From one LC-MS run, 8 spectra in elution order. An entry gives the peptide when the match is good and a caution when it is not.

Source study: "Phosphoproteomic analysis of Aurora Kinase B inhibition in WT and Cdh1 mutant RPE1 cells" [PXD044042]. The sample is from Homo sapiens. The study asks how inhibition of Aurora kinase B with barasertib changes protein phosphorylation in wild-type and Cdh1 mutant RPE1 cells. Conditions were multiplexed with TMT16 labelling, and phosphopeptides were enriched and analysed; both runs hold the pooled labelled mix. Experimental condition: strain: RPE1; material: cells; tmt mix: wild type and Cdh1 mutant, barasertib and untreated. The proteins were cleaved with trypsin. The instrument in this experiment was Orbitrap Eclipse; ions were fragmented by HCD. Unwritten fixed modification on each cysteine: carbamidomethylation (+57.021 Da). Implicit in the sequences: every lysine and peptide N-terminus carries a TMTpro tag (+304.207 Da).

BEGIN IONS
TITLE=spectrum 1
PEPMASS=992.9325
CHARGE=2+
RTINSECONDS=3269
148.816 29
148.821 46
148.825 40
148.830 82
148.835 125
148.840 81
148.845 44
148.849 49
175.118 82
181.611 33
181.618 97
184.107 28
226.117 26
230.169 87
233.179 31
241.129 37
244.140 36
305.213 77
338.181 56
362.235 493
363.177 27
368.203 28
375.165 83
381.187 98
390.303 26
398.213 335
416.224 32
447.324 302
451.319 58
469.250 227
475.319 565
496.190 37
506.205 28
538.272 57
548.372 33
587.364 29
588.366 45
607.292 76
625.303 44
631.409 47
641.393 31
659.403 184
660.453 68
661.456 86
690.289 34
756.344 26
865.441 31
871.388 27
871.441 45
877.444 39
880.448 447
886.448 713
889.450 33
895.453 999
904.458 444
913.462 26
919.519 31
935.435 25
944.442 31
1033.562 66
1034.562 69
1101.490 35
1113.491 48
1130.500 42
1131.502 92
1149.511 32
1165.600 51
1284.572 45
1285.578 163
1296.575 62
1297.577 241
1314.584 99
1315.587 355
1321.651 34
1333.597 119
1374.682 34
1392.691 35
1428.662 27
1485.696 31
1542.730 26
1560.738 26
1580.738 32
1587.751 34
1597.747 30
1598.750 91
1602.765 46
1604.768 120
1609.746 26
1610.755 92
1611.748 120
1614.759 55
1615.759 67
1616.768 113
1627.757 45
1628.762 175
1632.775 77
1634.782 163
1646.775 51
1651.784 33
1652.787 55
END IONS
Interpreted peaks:
m/z 175.118: y1 +R
m/z 496.190: y4 +PGS[+79.9663]
m/z 362.235: b1 +G
m/z 475.319: b2 +L
m/z 659.403: b4 +PS
m/z 919.519: b6 +PY
m/z 1033.562: b7 +N
m/z 244.140: y2-H3PO4
m/z 398.213: y4-H3PO4
m/z 469.250: y5-H3PO4
m/z 641.393: b4-H2O
m/z 1314.584: b9-NH3
m/z 447.324: a2
m/z 631.409: a4
m/z 226.117: internal APG
m/z 375.165: internal PYN
m/z 506.205: internal PYNM
m/z 690.289: internal PSPYNM
m/z 305.213: cleaved tag
m/z 1034.562: b7 iso1
Sequence: GLPSPYNMS[+79.9663]SAPGS[+79.9663]R
Estimated probability: 50%
Could also be: GLPSPYNMSS[+79.9663]APGS[+79.9663]R - 45%
Too few site-determining ions to place the modification firmly.
Protein match: Desmoplakin (DSP, P15924)

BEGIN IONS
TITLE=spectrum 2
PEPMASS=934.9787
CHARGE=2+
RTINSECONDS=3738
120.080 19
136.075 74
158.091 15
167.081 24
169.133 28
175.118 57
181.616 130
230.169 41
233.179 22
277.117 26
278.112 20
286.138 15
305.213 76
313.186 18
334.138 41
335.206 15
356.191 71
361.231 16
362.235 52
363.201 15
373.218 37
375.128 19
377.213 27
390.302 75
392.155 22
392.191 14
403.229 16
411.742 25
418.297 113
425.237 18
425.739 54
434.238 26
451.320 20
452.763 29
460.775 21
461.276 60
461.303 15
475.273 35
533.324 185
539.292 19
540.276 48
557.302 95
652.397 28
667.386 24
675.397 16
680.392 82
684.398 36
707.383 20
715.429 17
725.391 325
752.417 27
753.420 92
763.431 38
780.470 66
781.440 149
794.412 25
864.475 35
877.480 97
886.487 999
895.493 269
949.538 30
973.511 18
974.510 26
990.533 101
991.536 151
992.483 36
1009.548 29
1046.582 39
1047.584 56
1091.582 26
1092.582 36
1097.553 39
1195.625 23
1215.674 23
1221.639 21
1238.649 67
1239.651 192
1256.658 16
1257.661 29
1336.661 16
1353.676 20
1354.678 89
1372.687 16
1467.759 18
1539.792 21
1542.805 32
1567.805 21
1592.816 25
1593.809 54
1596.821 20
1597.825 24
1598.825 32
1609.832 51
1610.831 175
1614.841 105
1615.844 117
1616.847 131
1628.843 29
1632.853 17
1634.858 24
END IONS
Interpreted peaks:
m/z 175.118: y1 +R
m/z 373.218: y3 +PT
m/z 557.302: y5 +PS
m/z 725.391: y7 +PA
m/z 363.201: y7 2+
m/z 418.297: b1 +I
m/z 533.324: b2 +D
m/z 680.392: b3 +F
m/z 781.440: b4 +T
m/z 158.091: y1-NH3
m/z 356.191: y3-NH3
m/z 539.292: y5-H2O
m/z 540.276: y5-NH3
m/z 707.383: y7-H2O
m/z 794.412: y8-H3PO4
m/z 990.533: y10-H3PO4
m/z 1091.582: y11-H3PO4
m/z 1238.649: y12-H3PO4
m/z 1353.676: y13-H3PO4
m/z 763.431: b4-H2O
m/z 1046.582: b7-H3PO4
m/z 390.302: a1
m/z 652.397: a3
m/z 286.138: internal SPT
m/z 120.080: imm F
m/z 305.213: cleaved tag
Sequence: IDFTPVS[+79.9663]PAPSPTR
Estimated probability: 99%
Modifications: phosphorylation on S7
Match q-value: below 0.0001
Protein match: PABIR family member 2 (PABIR2, Q7Z309)
Order not shown by the fragments: P5-S7, P8-A9, P10-S11, P12-T13

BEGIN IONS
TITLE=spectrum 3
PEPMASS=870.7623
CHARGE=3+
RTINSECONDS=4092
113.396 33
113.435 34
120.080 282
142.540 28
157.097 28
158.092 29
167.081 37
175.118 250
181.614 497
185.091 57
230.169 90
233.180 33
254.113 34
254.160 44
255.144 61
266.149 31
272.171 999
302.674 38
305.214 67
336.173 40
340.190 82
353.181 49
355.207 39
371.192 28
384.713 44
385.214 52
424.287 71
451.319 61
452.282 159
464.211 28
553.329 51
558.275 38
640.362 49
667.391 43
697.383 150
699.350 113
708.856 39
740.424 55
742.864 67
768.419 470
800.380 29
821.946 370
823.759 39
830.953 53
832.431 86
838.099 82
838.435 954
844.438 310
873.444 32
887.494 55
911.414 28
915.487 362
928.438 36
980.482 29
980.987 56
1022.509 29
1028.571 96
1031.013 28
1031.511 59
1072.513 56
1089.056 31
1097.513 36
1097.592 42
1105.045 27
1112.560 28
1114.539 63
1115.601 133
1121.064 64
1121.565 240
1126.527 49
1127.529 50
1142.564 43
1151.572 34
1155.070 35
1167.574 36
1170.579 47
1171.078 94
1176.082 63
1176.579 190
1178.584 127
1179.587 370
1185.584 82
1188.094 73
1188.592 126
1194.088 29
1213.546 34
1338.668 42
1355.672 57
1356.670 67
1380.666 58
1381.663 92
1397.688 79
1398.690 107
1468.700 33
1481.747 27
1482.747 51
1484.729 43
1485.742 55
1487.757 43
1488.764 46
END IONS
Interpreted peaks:
m/z 175.118: y1 +R
m/z 272.171: y2 +P
m/z 452.282: b1 +F
m/z 553.329: b2 +T
m/z 640.362: b3 +S
m/z 697.383: b4 +G
m/z 768.419: b5 +A
m/z 915.487: b6 +F
m/z 1028.571: b7 +L
m/z 1115.601: b8 +S
m/z 158.092: y1-NH3
m/z 254.160: y2-H2O
m/z 255.144: y2-NH3
m/z 355.207: y3-H3PO4
m/z 336.173: y5-H3PO4 2+
m/z 800.380: y6-H3PO4
m/z 928.438: y7-H3PO4
m/z 1114.539: y9-H3PO4
m/z 1397.688: y12-H3PO4
m/z 699.350: y12-H3PO4 2+
m/z 1484.729: y13-H3PO4
m/z 742.864: y13-H3PO4 2+
m/z 980.482: y18-H3PO4 2+
m/z 1031.013: y19-H3PO4 2+
m/z 1097.592: b8-H2O
m/z 1121.064: b18-H3PO4 2+
m/z 424.287: a1
m/z 740.424: a5
m/z 887.494: a6
m/z 838.099: precursor-H3PO4 3+
m/z 371.192: internal SPSV
m/z 120.080: imm F
m/z 305.214: cleaved tag
m/z 980.987: y18-H3PO4 2+ iso1
m/z 1031.511: y19-H3PO4 2+ iso1
m/z 1398.690: y12-H3PO4 iso1
m/z 1485.742: y13-H3PO4 iso1
Sequence: FTSGAFLSPSVSVQECRT[+79.9663]PR
Estimated probability: 99%
Modifications: phosphorylation on T18
Protein match: Nuclear pore complex protein Nup98-Nup96 (NUP98, P52948)
Order not shown by the fragments: P9-T18

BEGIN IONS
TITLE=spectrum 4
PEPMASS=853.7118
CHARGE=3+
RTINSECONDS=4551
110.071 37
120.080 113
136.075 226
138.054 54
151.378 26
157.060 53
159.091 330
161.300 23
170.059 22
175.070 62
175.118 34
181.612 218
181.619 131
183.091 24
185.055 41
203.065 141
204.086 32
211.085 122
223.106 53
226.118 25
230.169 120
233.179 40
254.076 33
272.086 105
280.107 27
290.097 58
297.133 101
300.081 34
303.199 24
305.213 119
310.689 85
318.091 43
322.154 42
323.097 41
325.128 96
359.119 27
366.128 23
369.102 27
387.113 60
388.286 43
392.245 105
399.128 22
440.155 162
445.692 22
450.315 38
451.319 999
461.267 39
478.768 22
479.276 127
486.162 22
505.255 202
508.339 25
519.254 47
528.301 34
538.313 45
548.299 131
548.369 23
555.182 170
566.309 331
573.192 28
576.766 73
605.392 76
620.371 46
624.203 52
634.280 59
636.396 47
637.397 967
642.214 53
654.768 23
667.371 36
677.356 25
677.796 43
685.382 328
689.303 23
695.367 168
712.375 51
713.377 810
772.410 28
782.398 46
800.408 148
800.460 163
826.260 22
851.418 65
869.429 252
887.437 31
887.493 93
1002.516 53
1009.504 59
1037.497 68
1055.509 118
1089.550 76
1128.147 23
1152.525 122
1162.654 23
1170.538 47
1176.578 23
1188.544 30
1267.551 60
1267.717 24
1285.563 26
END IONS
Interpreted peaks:
m/z 451.319: y1 +K
m/z 637.397: y2 +W
m/z 800.460: y3 +Y
m/z 887.493: y4 +S
m/z 1002.516: y5 +D
m/z 1089.550: y6 +S
m/z 1176.578: y7 +S
m/z 392.245: b1 +S
m/z 479.276: b2 +S
m/z 566.309: b3 +S
m/z 713.377: b4 +F
m/z 800.408: b5 +S
m/z 620.371: y2-NH3
m/z 310.689: y2-NH3 2+
m/z 461.267: b2-H2O
m/z 548.299: b3-H2O
m/z 695.367: b4-H2O
m/z 782.398: b5-H2O
m/z 869.429: b6-H3PO4
m/z 1055.509: b7-H3PO4
m/z 1170.538: b8-H3PO4
m/z 1285.563: b9-H3PO4
m/z 538.313: a3
m/z 685.382: a4
m/z 772.410: a5
m/z 157.060: internal SS-H2O
m/z 175.070: internal SS
m/z 185.055: internal DS-H2O
m/z 203.065: internal DS
m/z 272.086: internal DSS-H2O
m/z 290.097: internal DSS
m/z 300.081: internal DDS-H2O
m/z 318.091: internal DDS
m/z 366.128: internal DSY
m/z 120.080: imm F
m/z 136.075: imm Y
m/z 159.091: imm W
m/z 305.213: cleaved tag
Sequence: SSSFSS[+79.9663]WDDSSDSYWK
Estimated probability: 60%
Could also be: SSSFSSWDDS[+79.9663]SDSYWK - 35%
Too few site-determining ions to place the modification firmly.
Protein match: ADP-ribosylation factor GTPase-activating protein 3 (ARFGAP3, Q9NP61)

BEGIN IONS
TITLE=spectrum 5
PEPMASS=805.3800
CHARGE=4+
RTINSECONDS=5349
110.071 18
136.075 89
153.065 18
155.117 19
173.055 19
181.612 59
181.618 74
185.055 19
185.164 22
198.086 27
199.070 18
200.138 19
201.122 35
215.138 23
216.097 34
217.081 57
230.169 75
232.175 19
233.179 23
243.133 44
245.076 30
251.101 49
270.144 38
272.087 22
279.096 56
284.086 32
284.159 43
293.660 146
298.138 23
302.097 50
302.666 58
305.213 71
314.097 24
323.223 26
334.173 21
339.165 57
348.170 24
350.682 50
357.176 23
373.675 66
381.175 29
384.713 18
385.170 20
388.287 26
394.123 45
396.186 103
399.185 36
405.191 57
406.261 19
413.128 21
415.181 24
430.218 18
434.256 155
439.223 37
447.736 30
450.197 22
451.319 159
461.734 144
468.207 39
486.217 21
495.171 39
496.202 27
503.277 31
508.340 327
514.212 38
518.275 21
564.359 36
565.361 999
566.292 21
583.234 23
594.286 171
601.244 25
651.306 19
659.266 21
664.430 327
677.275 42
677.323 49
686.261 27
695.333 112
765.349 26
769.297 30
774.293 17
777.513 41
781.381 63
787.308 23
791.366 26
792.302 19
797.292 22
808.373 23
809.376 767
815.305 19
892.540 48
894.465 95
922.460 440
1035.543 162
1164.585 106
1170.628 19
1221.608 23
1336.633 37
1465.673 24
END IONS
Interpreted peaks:
m/z 451.319: y1 +K
m/z 508.340: y2 +G
m/z 565.361: y3 +G
m/z 664.430: y4 +V
m/z 777.513: y5 +I
m/z 892.540: y6 +D
m/z 1170.628: y8 +DY
m/z 434.256: b1 +E
m/z 594.286: b2 +C
m/z 695.333: b3 +T
m/z 809.376: b4 +N
m/z 922.460: b5 +I
m/z 1035.543: b6 +L
m/z 1164.585: b7 +E
m/z 1221.608: b8 +G
m/z 1336.633: b9 +D
m/z 1465.673: b10 +E
m/z 677.323: b3-H2O
m/z 791.366: b4-H2O
m/z 406.261: a1
m/z 566.292: a2
m/z 781.381: a4
m/z 894.465: a5
m/z 173.055: internal GD
m/z 198.086: internal TN-H2O
m/z 199.070: internal ES-H2O
m/z 215.138: internal LT
m/z 216.097: internal TN
m/z 217.081: internal ES
m/z 243.133: internal LE
m/z 245.076: internal DE
m/z 251.101: internal DY-CO
m/z 279.096: internal DY
m/z 284.086: internal EGD-H2O
m/z 302.097: internal EGD
m/z 394.123: internal DYD
m/z 415.181: internal LEGD
m/z 495.171: internal TDYD
m/z 136.075: imm Y
m/z 305.213: cleaved tag
Sequence: ECTNILEGDESDS[+79.9663]LTDYDIVGGK
Estimated probability: 40%
Could also be: ECTNILEGDES[+79.9663]DSLTDYDIVGGK - 40%; ECTNILEGDESDSLT[+79.9663]DYDIVGGK - 15%
Too few site-determining ions to place the modification firmly.
Protein match: Dystonin (DST, Q03001)

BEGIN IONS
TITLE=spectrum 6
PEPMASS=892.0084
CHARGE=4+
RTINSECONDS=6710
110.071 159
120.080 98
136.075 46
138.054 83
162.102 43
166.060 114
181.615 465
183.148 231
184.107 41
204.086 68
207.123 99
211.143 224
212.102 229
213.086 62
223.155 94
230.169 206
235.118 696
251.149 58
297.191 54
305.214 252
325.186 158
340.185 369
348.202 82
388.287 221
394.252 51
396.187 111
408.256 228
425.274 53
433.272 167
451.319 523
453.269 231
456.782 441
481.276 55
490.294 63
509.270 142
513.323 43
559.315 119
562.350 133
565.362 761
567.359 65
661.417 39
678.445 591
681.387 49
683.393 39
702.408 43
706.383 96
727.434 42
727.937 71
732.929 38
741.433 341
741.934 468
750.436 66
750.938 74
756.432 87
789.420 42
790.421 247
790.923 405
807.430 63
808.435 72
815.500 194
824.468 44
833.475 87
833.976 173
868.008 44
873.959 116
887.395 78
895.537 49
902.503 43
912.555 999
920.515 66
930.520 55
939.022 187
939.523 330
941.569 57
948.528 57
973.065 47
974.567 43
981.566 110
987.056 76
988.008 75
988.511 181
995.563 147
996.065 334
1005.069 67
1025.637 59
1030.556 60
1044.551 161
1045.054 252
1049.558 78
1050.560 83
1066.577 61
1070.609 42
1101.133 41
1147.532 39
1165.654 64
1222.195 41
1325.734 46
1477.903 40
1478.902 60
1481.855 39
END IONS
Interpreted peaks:
m/z 451.319: y1 +K
m/z 565.362: y2 +N
m/z 678.445: y3 +I
m/z 815.500: y4 +H
m/z 408.256: y4 2+
m/z 912.555: y5 +P
m/z 456.782: y5 2+
m/z 1025.637: y6 +I
m/z 513.323: y6 2+
m/z 1477.903: y10
m/z 727.937: y20 4+
m/z 433.272: b1 +Q
m/z 490.294: b2 +G
m/z 1147.532: b7
m/z 790.421: b8 2+ +K
m/z 988.008: b12 2+
m/z 1044.551: b13 2+ +I
m/z 661.417: y3-NH3
m/z 895.537: y5-NH3
m/z 559.315: b3-H3PO4
m/z 706.383: b4-H3PO4
m/z 807.430: b5-H3PO4
m/z 887.395: b5-H2O
m/z 920.515: b6-H3PO4
m/z 1049.558: b7-H3PO4
m/z 1481.855: b8-H3PO4
m/z 741.433: b8-H3PO4 2+
m/z 833.475: b10-H3PO4 2+
m/z 939.022: b12-H3PO4 2+
m/z 995.563: b13-H3PO4 2+
m/z 183.148: internal IP-CO
m/z 184.107: internal PN-CO
m/z 207.123: internal PH-CO
m/z 211.143: internal IP
m/z 212.102: internal PN
m/z 223.155: internal HI-CO
m/z 235.118: internal PH
m/z 251.149: internal HI
m/z 325.186: internal PNI
m/z 340.185: internal PIE
m/z 348.202: internal IPH
m/z 396.187: internal PSPN
m/z 453.269: internal IPIE
m/z 509.270: internal PSPNI
m/z 562.350: internal EK
m/z 110.071: imm H
m/z 120.080: imm F
m/z 305.214: cleaved tag
m/z 741.934: b8-H3PO4 2+ iso1
m/z 790.923: b8 2+ iso1
m/z 833.976: b10-H3PO4 2+ iso1
m/z 939.523: b12-H3PO4 2+ iso1
m/z 996.065: b13-H3PO4 2+ iso1
m/z 1045.054: b13 2+ iso1
m/z 1050.560: b7-H3PO4 iso1
m/z 1478.902: y10 iso1
Sequence: QGS[+79.9663]FTIEKPSPNIPIELIPHINK
Estimated probability: 98%
Modifications: phosphorylation on S3
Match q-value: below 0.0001
Protein match: Centrosomal protein of 170 kDa (CEP170, Q5SW79)
Order not shown by the fragments: F4-E7, P9-N12, P14-L17

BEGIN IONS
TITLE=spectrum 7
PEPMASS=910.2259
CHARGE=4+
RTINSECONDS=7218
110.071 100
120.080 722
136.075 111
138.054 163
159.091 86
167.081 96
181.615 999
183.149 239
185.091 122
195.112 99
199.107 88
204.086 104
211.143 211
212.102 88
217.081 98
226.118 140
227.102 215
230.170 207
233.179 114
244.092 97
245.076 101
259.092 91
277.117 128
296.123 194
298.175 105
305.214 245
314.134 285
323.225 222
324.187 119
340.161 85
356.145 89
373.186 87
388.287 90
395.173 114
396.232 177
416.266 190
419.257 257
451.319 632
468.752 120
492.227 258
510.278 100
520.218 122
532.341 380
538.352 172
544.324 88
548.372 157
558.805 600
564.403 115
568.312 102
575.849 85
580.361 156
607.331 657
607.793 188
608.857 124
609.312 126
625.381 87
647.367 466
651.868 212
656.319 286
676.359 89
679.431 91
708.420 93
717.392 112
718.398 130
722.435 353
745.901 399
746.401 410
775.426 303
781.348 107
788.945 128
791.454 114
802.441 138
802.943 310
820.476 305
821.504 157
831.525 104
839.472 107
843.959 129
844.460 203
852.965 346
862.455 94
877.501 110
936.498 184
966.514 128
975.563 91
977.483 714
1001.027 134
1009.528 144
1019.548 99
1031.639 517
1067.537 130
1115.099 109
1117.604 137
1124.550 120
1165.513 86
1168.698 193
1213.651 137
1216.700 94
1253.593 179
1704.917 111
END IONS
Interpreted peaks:
m/z 451.319: y1 +K
m/z 538.352: y2 +S
m/z 625.381: y3 +S
m/z 722.435: y4 +P
m/z 607.793: y8 2+
m/z 656.319: y9 2+ +P
m/z 544.324: b7 2+
m/z 651.868: b9 2+ +QS
m/z 717.392: b10 2+ +M
m/z 745.901: b11 2+ +G
m/z 802.441: b12 2+ +L
m/z 1704.917: b13 +T
m/z 852.965: b13 2+
m/z 1009.528: b16 2+ +PES
m/z 791.454: y5-H3PO4
m/z 396.232: y5-H3PO4 2+
m/z 1019.548: y7-H3PO4
m/z 510.278: y7-H3PO4 2+
m/z 558.805: y8-H3PO4 2+
m/z 1213.651: y9-H3PO4
m/z 607.331: y9-H3PO4 2+
m/z 843.959: b13-H2O 2+
m/z 296.123: internal PES-H2O
m/z 298.175: internal SPI
m/z 314.134: internal PES
m/z 305.214: cleaved tag
m/z 746.401: b11 2+ iso1
m/z 844.460: b13-H2O 2+ iso1
Sequence: REAEALLQSMGLTPESPIVPPPMS[+79.9663]PSSK
Estimated probability: 99%
Modifications: phosphorylation on S24
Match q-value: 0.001
Protein match: Isoform 2B of Cytoplasmic dynein 1 intermediate chain 2 (DYNC1I2, Q13409-2)
Order not shown by the fragments: R1-L7, Q8-S9, P14-S16, P17-V19, P21-S24

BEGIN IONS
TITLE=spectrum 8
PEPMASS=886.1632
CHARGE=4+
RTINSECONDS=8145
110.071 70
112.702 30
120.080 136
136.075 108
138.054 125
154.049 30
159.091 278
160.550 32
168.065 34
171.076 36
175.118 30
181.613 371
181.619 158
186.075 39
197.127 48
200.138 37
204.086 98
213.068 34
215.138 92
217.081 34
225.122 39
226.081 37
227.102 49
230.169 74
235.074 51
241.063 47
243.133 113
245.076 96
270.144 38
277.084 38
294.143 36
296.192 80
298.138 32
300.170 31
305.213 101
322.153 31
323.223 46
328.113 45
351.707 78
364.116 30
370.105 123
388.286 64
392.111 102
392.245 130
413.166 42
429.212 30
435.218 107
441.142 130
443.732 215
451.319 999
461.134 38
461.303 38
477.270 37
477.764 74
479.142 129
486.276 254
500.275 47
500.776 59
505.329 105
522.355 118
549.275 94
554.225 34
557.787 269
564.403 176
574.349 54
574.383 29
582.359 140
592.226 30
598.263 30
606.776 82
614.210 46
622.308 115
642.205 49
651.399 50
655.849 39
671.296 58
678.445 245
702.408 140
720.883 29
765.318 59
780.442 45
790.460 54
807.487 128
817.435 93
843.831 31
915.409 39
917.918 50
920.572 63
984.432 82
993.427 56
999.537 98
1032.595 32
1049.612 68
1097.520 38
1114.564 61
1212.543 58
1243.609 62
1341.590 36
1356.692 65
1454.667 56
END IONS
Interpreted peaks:
m/z 451.319: y1 +K
m/z 564.403: y2 +I
m/z 678.445: y3 +N
m/z 807.487: y4 +E
m/z 920.572: y5 +L
m/z 1049.612: y6 +E
m/z 392.245: b1 +S
m/z 505.329: b2 +I
m/z 915.409: b5 +S[+79.9663]QD
m/z 790.460: y4-NH3
m/z 1032.595: y6-NH3
m/z 574.349: b3-H3PO4
m/z 702.408: b4-H3PO4
m/z 817.435: b5-H3PO4
m/z 984.432: b6-H3PO4
m/z 1097.520: b7-H3PO4
m/z 1212.543: b8-H3PO4
m/z 1341.590: b9-H3PO4
m/z 1454.667: b10-H3PO4
m/z 364.116: internal SM[+15.9949]E
m/z 392.111: internal M[+15.9949]ED
m/z 429.212: internal WIE
m/z 479.142: internal SM[+15.9949]ED
m/z 136.075: imm Y
m/z 159.091: imm W
m/z 305.213: cleaved tag
Sequence: SIS[+79.9663]QDS[+79.9663]LDELSM[+15.9949]EDYWIELENIK
Estimated probability: 99%
Modifications: phosphorylation on S3, phosphorylation on S6 and oxidation on M12
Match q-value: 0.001
Protein match: Rho GTPase-activating protein 18 (ARHGAP18, Q8N392)
Order not shown by the fragments: S3-D5, S6-I17